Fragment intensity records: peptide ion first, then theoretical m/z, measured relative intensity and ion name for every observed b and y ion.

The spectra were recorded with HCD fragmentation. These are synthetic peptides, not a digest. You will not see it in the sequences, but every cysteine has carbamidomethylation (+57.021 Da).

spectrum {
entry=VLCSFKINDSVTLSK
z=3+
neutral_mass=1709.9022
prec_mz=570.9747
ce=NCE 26
Product m/z, RA, annotation
147.1128, 3.00, y1
213.1598, 16.00, b2
234.1448, 3.00, y2
373.1904, 2.00, b3
448.2766, 3.00, y4
547.3450, 2.00, y5
552.8166, 4.00, y10^2+
626.3508, 7.00, y11^2+
634.3770, 4.00, y6
669.8668, 22.00, y12^2+
749.4039, 3.00, y7
749.8821, 100.00, y13^2+
806.4242, 17.00, y14^2+
863.4469, 5.00, y8
976.5309, 5.00, y9
}

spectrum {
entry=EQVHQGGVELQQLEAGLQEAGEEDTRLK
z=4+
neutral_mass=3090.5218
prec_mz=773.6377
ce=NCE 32
Product m/z, RA, annotation
147.1128, 5.00, y1
258.1085, 23.00, b2
259.1765, 4.00, y4^2+
260.1969, 4.00, y2
357.1768, 3.00, b3
368.6723, 2.00, b7^2+
416.2980, 4.00, y3
418.2065, 6.00, b8^2+
482.7278, 21.00, b9^2+
494.2358, 9.00, b4
509.7618, 4.00, y9^2+
517.3456, 33.01, y4
539.2698, 12.00, b10^2+
574.2831, 7.00, y10^2+
603.2991, 12.00, b11^2+
622.2944, 12.00, b5
632.3726, 9.00, y5
638.3124, 13.00, y11^2+
667.3284, 18.01, b12^2+
679.3158, 5.00, b6
694.8544, 9.00, y12^2+
723.3652, 58.01, y13^2+
723.8704, 36.01, b13^2+
736.3373, 16.00, b7
758.8837, 66.02, y14^2+
761.4152, 15.00, y6
823.4050, 100.00, y15^2+
823.9103, 74.02, b15^2+
835.4057, 34.01, b8
852.4210, 4.00, b16^2+
879.9471, 85.01, y16^2+
890.4578, 7.00, y7
943.9763, 50.98, y17^2+
945.4808, 6.00, y26^3+
947.4792, 50.98, y8
964.4483, 77.98, b9
982.4794, 2.00, b27^3+
1008.0056, 15.00, y18^2+
1018.5164, 34.01, y9
1064.5476, 6.00, y19^2+
1077.5323, 34.01, b10
1129.0690, 2.00, y20^2+
1147.5590, 26.00, y10
1205.5909, 16.00, b11
1275.6176, 14.00, y11
1299.6539, 2.00, y24^2+
1333.6495, 5.00, b12
1388.7015, 3.00, y12
1445.7230, 9.00, y13
1446.7335, 5.00, b13
1516.7601, 6.00, y14
1645.8027, 3.00, y15
1646.8132, 3.00, b15
}

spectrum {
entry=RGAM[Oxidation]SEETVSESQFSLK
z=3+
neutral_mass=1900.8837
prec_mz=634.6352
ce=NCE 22
Product m/z, RA, annotation
147.1128, 8.00, y1
260.1969, 5.00, y2
324.6421, 3.00, b6^2+
347.2289, 11.00, y3
389.1634, 5.00, b7^2+
419.7189, 1.00, y7^2+
432.2024, 5.00, b4
439.6873, 32.01, b8^2+
463.2349, 18.01, y8^2+
489.2215, 13.00, b9^2+
494.2973, 10.00, y4
512.7691, 10.00, y9^2+
519.2344, 3.00, b5
532.7375, 14.00, b10^2+
563.2930, 3.00, y10^2+
597.2588, 3.00, b11^2+
622.3559, 8.00, y5
627.8143, 1.00, y11^2+
640.7748, 4.00, b12^2+
648.2770, 11.00, b6
704.8041, 3.00, b13^2+
709.3879, 37.01, y6
777.3196, 18.01, b7
778.3383, 11.00, b14^2+
821.8543, 2.00, b15^2+
838.4305, 26.00, y7
878.3672, 38.99, b8
925.4625, 100.00, y8
977.4357, 18.99, b9
1024.5310, 11.00, y9
1064.4677, 2.00, b10
1125.5786, 5.00, y10
1254.6212, 2.00, y11
}

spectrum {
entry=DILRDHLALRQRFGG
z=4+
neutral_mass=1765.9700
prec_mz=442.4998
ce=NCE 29
Product m/z, RA, annotation
133.0608, 1.00, y2
229.1183, 3.00, b2
375.6983, 3.00, b6^2+
385.5562, 4.00, y10^3+
417.2407, 2.00, y7^2+
452.7592, 17.00, y8^2+
475.9323, 7.00, y12^3+
509.3012, 20.00, y9^2+
513.6270, 100.00, y13^3+
551.3216, 5.00, y14^3+
577.8307, 4.00, y10^2+
613.3304, 3.00, b5
635.3442, 2.00, y11^2+
750.3893, 3.00, b6
}

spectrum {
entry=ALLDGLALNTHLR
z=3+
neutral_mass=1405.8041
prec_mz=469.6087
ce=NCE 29
Product m/z, RA, annotation
175.1190, 13.00, y1
185.1284, 75.00, b2
288.2030, 13.00, y2
298.2125, 5.00, b3
320.6799, 4.00, y5^2+
377.2219, 14.00, y6^2+
412.7405, 41.99, y7^2+
413.2395, 16.00, b4
425.2619, 15.00, y3
469.2825, 13.00, y8^2+
470.2609, 10.00, b5
497.7932, 49.00, y9^2+
526.3096, 20.00, y4
555.3067, 62.99, y10^2+
583.3450, 1.00, b6
611.8488, 60.01, y11^2+
640.3525, 74.02, y5
753.4366, 75.00, y6
824.4737, 100.00, y7
937.5578, 6.00, y8
994.5792, 18.99, y9
1109.6062, 11.00, y10
}

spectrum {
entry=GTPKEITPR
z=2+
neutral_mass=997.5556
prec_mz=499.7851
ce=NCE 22
Product m/z, RA, annotation
159.0764, 3.00, b2
272.1717, 2.00, y2
373.2194, 3.00, y3
420.7505, 100.00, y7^2+
486.3035, 6.00, y4
513.2667, 3.00, b5
615.3461, 12.00, y5
626.3508, 2.00, b6
743.4410, 4.00, y6
840.4938, 5.00, y7
}

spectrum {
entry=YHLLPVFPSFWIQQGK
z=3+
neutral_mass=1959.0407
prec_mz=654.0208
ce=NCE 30
Product m/z, RA, annotation
147.1128, 6.00, y1
204.1343, 15.00, y2
301.1295, 37.99, b2
312.6788, 10.00, b5^2+
332.1928, 21.00, y3
380.2110, 9.00, y6^2+
414.2136, 72.02, b3
435.7473, 6.00, b7^2+
453.7452, 2.00, y7^2+
460.2514, 39.99, y4
527.2977, 89.01, b4
545.7877, 99.02, y9^2+
573.3355, 56.01, y5
619.3218, 18.01, y10^2+
624.3504, 14.00, b5
723.4188, 100.00, b6
759.4148, 83.98, y6
870.4872, 83.01, b7
906.4832, 52.00, y7
907.4749, 22.00, b15^2+
993.5153, 52.98, y8
1054.5720, 7.00, b9
1090.5680, 75.00, y9
1201.6405, 9.00, b10
1237.6365, 3.00, y10
}